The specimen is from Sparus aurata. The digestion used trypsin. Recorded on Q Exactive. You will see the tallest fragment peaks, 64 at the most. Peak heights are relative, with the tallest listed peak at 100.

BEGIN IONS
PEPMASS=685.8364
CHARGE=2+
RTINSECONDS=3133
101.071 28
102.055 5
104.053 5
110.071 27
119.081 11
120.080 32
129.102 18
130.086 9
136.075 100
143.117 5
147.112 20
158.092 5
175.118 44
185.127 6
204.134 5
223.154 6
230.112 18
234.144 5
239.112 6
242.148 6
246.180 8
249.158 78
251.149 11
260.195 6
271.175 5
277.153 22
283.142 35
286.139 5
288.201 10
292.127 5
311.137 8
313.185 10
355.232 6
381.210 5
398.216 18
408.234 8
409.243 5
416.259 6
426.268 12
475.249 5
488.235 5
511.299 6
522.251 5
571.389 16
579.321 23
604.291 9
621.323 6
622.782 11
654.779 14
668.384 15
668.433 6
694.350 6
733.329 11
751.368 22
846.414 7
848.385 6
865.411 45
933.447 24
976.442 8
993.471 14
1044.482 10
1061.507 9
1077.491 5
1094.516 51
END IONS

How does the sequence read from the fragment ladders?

The precursor at m/z 685.8364 with charge 2+ has a neutral mass of 1369.658 Da.

y fragments, read from the C-terminus, starting with one water and one proton (19.018):
y1 175.118: +156.100 = R
y2 288.201: +113.083 = L/I
y3 416.259: +128.058 = Q
y4 579.321: +163.062 = Y
y5 694.350: +115.029 = D
y6 751.368: +57.018 = G
y7 865.411: +114.043 = N
y8 993.471: +128.060 = Q
y9 1094.516: +101.045 = T
Last y ion to MH+: 276.15 = a mass that would fit L/I + Y

Combined: [276.15 Da]TQNGDYQLR. These steps give only the mass of each gap. Read L as L or I.

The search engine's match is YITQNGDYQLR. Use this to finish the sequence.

YI weighs 276.147, for the gap of 276.15.
The whole peptide comes to 1369.663 Da, against 1369.658 measured.

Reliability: almost certain, 99%
Peaks accounted for: 101.071 [Q immonium], 136.075 [Y immonium], 158.092 [y1-NH3], 175.118 [y1], 230.112 [internal TQ], 242.148 [internal QL], 249.158 [a2], 271.175 [y2-NH3], 277.153 [b2], 288.201 [y2], 292.127 [internal YQ], 416.259 [y3], 488.235 [y8-H2O^2], 579.321 [y4], 694.350 [y5], 751.368 [y6], 848.385 [y7-NH3], 865.411 [y7], 976.442 [y8-NH3], 993.471 [y8], 1077.491 [y9-NH3], 1094.516 [y9]
Probably co-isolated: FYQSLEENDVK (2+, m/z 686.32): 147.112 [y1], 246.180 [y2], 311.137 [b2], 475.249 [y4], 604.291 [y5], 733.329 [y6], 846.414 [y7], 933.447 [y8], 1061.507 [y9]